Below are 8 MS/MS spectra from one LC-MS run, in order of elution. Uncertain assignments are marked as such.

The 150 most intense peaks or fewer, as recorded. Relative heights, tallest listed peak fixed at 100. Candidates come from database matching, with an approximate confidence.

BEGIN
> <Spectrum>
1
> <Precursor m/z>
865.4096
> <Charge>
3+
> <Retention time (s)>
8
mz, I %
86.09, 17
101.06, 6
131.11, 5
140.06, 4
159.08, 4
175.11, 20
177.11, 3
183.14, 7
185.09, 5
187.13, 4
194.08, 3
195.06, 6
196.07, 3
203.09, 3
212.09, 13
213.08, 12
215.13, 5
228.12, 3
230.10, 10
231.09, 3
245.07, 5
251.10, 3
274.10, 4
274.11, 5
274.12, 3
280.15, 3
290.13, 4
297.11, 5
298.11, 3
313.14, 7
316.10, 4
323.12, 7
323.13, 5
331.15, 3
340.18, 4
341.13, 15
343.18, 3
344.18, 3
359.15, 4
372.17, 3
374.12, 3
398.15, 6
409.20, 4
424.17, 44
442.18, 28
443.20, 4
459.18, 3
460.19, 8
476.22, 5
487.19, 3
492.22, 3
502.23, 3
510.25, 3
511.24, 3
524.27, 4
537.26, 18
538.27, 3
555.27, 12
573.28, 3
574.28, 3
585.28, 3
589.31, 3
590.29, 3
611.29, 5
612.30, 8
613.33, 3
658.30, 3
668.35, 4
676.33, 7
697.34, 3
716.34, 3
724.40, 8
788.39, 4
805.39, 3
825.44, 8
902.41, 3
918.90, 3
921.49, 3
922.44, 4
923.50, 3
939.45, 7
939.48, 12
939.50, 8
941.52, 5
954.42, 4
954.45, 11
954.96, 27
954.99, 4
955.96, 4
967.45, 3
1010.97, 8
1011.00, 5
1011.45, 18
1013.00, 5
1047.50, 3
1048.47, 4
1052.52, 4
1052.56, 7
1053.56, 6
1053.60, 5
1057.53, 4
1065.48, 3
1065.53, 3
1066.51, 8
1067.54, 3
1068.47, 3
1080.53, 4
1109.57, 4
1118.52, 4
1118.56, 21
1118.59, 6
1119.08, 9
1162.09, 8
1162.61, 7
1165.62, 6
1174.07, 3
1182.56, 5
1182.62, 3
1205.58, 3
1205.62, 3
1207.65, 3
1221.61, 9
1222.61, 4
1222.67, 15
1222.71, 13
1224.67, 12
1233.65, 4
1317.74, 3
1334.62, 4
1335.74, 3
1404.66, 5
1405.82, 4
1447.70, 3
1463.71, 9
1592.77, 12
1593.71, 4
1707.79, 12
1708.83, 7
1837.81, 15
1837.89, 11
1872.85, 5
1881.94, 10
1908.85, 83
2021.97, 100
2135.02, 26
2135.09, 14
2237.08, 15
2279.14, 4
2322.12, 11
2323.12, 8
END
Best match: ETQTLIAEDELERFNQ(deam)SLWDR
Confidence: more likely than not
Close rivals: ETQTLIAEDELERFN(deam)QSLWDR (less likely)
The site of the modification is ambiguous.
Ions assigned, assuming the first: 86.09: immonium L/I, 159.08: immonium W, 175.11: y1, 203.09: a2, 290.13: y2, 331.15: a3, 341.13: b3-H2O, 359.15: b3, 442.18: b4-H2O, 459.18: y3-NH3, 460.19: b4, 476.22: y3, 555.27: b5-H2O, 573.28: b5, 589.31: y4, 612.30: y9++, 668.35: b6-H2O, 805.39: y6, 902.41: y7-NH3, 954.96: y15++, 1011.45: y16++, 1048.47: y8-H2O, 1066.51: y8, 1067.54: y8 isotope, 1118.56: y18++, 1182.56: y19++, 1205.62: y9-NH3, 1222.67: y9, 1334.62: y10-NH3, 1335.74: y10-NH3 isotope, 1447.70: y11-NH3, 1837.81: y14, 1908.85: y15, 2021.97: y16, 2135.02: y17

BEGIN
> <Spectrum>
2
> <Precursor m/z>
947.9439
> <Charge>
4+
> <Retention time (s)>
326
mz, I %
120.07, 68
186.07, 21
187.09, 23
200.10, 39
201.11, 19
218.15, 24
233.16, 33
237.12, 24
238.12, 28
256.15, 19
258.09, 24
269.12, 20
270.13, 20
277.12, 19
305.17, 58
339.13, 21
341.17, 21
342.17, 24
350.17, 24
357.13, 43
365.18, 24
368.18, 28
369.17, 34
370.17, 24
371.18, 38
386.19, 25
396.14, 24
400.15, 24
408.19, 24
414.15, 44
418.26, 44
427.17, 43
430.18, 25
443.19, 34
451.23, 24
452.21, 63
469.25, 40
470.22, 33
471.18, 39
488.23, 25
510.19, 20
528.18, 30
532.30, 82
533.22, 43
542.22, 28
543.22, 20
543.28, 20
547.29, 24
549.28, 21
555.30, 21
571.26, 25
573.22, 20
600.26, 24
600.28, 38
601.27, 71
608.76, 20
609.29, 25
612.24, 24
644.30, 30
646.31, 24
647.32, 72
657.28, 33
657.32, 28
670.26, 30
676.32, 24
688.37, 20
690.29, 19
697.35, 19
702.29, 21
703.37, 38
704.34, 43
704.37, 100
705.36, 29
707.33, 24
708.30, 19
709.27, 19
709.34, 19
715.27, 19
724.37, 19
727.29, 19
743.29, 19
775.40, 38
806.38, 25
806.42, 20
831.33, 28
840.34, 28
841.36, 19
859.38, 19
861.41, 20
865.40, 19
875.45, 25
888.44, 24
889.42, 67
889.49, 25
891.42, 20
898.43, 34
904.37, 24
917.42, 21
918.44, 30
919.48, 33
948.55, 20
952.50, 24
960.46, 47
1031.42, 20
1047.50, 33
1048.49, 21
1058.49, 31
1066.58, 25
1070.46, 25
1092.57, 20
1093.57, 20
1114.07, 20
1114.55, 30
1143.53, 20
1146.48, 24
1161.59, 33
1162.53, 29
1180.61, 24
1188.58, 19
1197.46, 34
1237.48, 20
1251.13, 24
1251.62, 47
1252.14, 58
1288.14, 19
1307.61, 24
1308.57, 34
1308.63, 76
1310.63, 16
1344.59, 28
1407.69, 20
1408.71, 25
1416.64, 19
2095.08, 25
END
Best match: QASVTMGPSGNGGAAGAFLDAALAQHVFNSANAGNDLSAK selected as M+1
Confidence: about even
Close rivals: QASVTMGPSGN(deam)GGAAGAFLDAALAQHVFNSANAGNDLSAK (less likely); QASVTMGPSGNGGAAGAFLDAALAQ(deam)HVFNSANAGNDLSAK (less likely)
Ions assigned, assuming the first: 120.07: immonium F, 200.10: b2, 218.15: y2, 269.12: b3-H2O, 270.13: b3-NH3, 305.17: y3, 368.18: b4-H2O, 369.17: b4-NH3, 386.19: b4, 418.26: y4, 469.25: b5-H2O, 600.28: b6-H2O, 601.27: b6-NH3, 647.32: y6, 657.28: b7-H2O, 704.37: y7, 705.36: y7 isotope, 743.29: y22+++, 775.40: y8, 859.38: b9, 888.44: a10, 889.42: y9, 898.43: b10-H2O, 960.46: y10, 1047.50: y11, 1048.49: y11 isotope, 1058.49: b24++, 1070.46: b12-NH3, 1114.55: y22++, 1143.53: y12-H2O, 1161.59: y12, 1162.53: y12 isotope, 1251.62: y25++, 1308.63: y13, 1407.69: y14

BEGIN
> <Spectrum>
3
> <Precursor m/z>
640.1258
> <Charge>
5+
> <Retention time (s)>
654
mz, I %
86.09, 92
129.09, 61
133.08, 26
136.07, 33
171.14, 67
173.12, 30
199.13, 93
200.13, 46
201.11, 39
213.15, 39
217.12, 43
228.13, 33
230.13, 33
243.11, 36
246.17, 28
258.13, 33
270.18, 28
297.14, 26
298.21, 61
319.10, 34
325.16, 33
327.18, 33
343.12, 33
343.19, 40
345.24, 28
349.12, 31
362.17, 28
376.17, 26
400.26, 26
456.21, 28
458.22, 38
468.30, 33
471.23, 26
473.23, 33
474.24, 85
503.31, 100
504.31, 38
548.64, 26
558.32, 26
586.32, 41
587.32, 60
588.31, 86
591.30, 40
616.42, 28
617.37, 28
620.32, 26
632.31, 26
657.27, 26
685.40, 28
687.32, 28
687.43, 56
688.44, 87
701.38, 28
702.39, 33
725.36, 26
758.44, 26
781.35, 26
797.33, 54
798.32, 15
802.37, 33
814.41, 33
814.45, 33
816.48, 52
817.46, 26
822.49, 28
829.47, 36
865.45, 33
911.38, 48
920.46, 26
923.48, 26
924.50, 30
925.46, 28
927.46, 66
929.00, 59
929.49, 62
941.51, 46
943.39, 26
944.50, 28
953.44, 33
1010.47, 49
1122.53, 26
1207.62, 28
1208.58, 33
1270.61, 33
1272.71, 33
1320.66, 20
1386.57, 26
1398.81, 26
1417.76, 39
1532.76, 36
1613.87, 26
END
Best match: VVVISVDEHDNIFVDDKPMN(deam)LEALSAVVK
Confidence: highly likely
Mods: deamidation on N20 | Protein: Biopolymer transport protein ExbD (exbD, O25898) | Organism: Helicobacter pylori
Ions assigned: 86.09: immonium L/I, 129.09: y1-H2O, 171.14: a2, 173.12: y3++, 199.13: b2, 228.13: y2-H2O, 246.17: y2, 270.18: a3, 298.21: b3, 327.18: y3-H2O, 345.24: y3, 503.31: y5, 504.31: y5 isotope, 588.31: y11++, 616.42: y6, 687.43: y7, 702.39: y19+++, 758.44: y14++, 816.48: y8, 817.46: y8 isotope, 829.47: y22+++, 865.45: y16++, 929.49: y9, 1207.62: b11, 1272.71: y12, 1320.66: b12

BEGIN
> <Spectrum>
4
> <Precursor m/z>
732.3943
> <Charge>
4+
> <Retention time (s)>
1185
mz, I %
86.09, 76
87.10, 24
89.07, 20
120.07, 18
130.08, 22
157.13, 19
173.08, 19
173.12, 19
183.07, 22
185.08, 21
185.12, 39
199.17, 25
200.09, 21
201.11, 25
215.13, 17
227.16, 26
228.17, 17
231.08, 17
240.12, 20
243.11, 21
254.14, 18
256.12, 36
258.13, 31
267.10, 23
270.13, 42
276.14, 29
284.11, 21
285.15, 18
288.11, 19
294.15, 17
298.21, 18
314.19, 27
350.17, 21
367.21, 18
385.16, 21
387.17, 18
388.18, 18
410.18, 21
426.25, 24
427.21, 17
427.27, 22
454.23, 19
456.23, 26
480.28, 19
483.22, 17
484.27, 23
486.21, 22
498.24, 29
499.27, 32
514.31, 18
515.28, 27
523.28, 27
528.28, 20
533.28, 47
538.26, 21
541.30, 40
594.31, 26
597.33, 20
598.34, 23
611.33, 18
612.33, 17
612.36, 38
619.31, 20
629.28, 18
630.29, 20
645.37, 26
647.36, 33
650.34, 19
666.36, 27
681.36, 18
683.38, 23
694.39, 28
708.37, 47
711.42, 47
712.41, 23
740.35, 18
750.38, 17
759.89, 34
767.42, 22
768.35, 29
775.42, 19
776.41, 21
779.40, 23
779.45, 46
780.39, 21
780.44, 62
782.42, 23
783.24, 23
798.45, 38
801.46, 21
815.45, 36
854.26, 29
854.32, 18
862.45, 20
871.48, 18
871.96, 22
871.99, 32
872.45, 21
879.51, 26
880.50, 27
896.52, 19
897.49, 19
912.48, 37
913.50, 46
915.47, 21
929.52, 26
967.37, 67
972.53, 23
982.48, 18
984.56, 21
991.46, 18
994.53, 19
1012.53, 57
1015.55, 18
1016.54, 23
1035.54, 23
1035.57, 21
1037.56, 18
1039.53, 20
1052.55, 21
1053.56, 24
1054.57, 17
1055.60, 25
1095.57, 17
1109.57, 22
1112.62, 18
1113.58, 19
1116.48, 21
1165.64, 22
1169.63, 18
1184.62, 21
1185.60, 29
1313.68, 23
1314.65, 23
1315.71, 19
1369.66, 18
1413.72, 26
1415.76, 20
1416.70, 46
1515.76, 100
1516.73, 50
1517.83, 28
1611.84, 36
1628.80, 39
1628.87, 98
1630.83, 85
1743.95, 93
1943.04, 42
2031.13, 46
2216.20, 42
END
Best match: no confident match

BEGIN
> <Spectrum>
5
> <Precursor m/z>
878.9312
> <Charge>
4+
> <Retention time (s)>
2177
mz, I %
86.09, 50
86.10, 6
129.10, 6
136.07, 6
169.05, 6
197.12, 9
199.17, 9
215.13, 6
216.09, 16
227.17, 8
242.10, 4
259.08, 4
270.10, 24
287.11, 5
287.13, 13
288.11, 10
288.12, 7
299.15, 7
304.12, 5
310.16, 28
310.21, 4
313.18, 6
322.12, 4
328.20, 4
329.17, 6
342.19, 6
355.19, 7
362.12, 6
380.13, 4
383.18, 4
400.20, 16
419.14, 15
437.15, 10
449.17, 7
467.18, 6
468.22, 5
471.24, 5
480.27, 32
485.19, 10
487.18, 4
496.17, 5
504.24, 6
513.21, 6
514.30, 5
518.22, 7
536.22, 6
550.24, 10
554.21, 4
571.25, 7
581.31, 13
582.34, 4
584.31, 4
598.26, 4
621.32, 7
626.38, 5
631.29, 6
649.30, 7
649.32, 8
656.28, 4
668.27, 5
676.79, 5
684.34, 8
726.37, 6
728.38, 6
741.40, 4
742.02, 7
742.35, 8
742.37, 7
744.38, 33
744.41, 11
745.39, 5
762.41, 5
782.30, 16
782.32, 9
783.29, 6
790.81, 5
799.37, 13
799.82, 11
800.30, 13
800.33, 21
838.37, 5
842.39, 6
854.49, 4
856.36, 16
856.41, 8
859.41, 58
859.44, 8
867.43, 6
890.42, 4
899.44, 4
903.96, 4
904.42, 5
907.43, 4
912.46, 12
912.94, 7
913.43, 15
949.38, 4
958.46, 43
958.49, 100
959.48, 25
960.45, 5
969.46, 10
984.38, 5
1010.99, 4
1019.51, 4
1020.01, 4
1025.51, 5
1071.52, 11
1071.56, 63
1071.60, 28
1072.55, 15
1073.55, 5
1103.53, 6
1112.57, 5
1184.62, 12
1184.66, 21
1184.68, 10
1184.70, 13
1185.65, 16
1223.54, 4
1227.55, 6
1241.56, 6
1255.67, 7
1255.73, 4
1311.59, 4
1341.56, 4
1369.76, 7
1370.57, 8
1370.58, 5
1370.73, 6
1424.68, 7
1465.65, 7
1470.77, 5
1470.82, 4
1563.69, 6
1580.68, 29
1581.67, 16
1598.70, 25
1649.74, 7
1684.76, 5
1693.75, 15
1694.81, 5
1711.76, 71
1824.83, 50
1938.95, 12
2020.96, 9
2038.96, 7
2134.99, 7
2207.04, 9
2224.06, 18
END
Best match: no reliable match

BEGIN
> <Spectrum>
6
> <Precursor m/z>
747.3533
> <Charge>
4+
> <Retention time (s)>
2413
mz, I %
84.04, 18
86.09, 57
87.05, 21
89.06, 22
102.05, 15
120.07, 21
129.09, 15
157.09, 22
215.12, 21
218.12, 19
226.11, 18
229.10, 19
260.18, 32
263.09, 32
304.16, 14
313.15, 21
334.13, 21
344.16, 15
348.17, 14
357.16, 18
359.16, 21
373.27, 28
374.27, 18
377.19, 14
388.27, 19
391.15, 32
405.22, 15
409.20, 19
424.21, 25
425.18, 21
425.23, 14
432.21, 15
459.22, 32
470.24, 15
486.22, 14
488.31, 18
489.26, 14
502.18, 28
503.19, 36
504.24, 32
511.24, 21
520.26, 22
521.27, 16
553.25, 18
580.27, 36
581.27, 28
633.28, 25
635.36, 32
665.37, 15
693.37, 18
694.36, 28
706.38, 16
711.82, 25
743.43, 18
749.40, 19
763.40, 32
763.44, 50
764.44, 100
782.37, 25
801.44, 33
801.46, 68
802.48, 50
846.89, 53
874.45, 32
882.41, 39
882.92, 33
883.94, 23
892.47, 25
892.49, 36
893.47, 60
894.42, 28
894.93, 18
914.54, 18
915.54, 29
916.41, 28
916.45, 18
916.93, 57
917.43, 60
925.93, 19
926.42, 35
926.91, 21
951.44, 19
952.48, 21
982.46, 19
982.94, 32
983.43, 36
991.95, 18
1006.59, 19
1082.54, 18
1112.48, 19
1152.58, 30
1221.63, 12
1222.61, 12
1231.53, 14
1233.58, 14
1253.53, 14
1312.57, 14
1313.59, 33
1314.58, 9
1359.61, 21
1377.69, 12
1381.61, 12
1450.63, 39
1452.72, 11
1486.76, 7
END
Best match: GVSAHQ(deam)ITTGEAC(cam)HLEASMIEGAFDLLK
Confidence: about even
Close rivals: GVSAHQITTGEAC(cam)HLEASMIEGAFDLLK selected as M+1 (less likely)
The 1 Da shift has two readings: isotope or deamidation.
Ions assigned, assuming the first: 86.09: immonium L/I, 120.07: immonium F, 129.09: a2 or y1-H2O, 157.09: b2, 226.11: b3-H2O, 260.18: y2, 373.27: y3, 424.21: a5, 470.24: y4-H2O, 488.31: y4, 635.36: y5, 694.36: b7, 706.38: y6, 763.44: y7, 782.37: b15++, 846.89: b16++, 882.41: b17++, 892.49: y8, 917.43: y16++, 925.93: b18++, 982.46: b19-H2O++, 1082.54: b11, 1112.48: b21++, 1313.59: b13, 1314.58: b13 isotope, 1450.63: b14

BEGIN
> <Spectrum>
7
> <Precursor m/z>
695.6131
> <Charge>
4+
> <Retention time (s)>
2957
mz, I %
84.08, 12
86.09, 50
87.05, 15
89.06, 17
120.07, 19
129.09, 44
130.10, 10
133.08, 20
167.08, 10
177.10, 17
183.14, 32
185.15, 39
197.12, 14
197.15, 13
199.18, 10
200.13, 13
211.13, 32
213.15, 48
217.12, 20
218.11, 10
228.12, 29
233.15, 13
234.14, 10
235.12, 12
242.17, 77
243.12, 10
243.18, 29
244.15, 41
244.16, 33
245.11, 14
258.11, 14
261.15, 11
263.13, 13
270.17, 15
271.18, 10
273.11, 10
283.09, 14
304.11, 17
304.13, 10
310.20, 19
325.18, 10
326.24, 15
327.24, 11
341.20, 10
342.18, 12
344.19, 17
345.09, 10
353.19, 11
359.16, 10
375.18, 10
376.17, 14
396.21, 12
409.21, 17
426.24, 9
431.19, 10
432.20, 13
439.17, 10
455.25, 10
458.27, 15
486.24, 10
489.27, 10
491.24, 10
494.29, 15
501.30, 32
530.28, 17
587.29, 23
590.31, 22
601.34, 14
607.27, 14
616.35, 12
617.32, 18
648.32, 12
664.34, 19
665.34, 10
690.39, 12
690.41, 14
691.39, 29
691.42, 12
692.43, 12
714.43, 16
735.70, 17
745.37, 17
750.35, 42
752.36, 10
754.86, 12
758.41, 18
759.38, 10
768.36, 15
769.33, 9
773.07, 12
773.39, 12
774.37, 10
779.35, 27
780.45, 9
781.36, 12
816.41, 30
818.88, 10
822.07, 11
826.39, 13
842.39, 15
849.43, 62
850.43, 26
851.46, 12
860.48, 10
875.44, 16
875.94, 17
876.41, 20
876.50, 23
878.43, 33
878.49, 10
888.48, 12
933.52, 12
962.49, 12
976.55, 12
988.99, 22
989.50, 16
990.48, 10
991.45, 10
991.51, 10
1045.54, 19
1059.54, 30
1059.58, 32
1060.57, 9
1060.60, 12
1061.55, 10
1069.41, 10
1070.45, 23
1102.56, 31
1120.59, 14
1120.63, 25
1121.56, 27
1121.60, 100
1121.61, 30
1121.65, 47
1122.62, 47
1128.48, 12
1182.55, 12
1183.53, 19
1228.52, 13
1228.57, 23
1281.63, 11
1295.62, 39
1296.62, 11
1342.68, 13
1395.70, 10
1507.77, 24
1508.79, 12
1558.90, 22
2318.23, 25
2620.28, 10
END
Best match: IVLLDESFHPLN(deam)ELVPLVYVEDPK
Confidence: highly likely
Mods: deamidation on N12 | Protein: Alpha-2-macroglobulin (A2M, Q7SIH1) | Organism: Bos taurus
Ions assigned: 86.09: immonium L/I, 120.07: immonium F, 129.09: y1-H2O, 185.15: a2, 213.15: b2, 244.15: y2, 326.24: b3, 341.20: y3-H2O, 342.18: y3-NH3 or b6++, 359.16: y3, 530.28: y9++, 587.29: y5, 690.41: b12++, 691.39: parent-H2O++++, 750.35: y6, 752.36: b7-H2O, 754.86: b13++, 758.41: y13++, 781.36: y20+++, 849.43: y7, 850.43: y7 isotope, 962.49: y8, 1059.58: y9, 1060.57: y9 isotope

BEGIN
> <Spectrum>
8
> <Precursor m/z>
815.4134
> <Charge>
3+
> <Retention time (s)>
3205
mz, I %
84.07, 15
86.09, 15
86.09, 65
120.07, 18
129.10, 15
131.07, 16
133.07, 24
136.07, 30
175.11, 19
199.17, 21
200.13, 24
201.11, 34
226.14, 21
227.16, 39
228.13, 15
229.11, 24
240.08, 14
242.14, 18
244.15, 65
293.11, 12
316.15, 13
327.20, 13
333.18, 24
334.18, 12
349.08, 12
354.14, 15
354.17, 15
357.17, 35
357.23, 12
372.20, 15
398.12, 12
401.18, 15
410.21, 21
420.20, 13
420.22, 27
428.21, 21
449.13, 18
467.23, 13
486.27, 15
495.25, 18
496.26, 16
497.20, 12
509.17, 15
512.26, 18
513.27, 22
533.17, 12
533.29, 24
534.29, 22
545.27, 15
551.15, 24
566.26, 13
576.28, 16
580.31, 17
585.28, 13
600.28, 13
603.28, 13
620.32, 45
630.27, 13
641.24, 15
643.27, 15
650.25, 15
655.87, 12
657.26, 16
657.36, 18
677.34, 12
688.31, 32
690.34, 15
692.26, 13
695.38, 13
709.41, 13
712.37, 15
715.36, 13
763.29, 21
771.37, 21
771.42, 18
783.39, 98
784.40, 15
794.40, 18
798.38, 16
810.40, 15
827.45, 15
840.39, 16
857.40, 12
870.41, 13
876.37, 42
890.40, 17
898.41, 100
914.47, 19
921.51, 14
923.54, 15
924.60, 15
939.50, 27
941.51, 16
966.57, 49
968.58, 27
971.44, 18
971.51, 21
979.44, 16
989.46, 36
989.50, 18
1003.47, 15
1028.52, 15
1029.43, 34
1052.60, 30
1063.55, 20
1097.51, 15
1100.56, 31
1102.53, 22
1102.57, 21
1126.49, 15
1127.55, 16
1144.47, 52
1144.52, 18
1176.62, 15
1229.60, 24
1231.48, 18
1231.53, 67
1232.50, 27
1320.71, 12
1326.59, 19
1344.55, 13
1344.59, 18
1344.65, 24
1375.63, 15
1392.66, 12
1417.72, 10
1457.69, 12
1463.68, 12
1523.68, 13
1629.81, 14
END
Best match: (cam)-GLGNILSNIIYEESLNDNAIPK
Confidence: about even
Ions assigned: 86.09: immonium L/I, 129.10: y1-H2O, 136.07: immonium Y, 226.14: y2-H2O, 227.16: y2-NH3, 244.15: y2, 357.17: y3, 428.21: y4, 495.25: b5-NH3, 512.26: b5, 657.36: y6, 695.38: b7-NH3, 712.37: b7, 771.37: y7, 810.40: y14++, 921.51: b9-H2O, 939.50: b9, 971.51: y9, 1052.60: b10, 1100.56: y10, 1229.60: y11, 1344.65: b12, 1392.66: y12

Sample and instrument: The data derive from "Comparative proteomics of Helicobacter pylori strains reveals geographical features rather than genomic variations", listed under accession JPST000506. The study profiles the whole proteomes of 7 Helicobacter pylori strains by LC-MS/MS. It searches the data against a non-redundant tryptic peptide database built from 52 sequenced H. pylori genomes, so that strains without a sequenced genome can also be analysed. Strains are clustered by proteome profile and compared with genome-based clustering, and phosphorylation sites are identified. Sample conditions: organism: Helicobacter pylori. Cleaved with trypsin. MS2 resolution: low (0.5 m/z tolerance).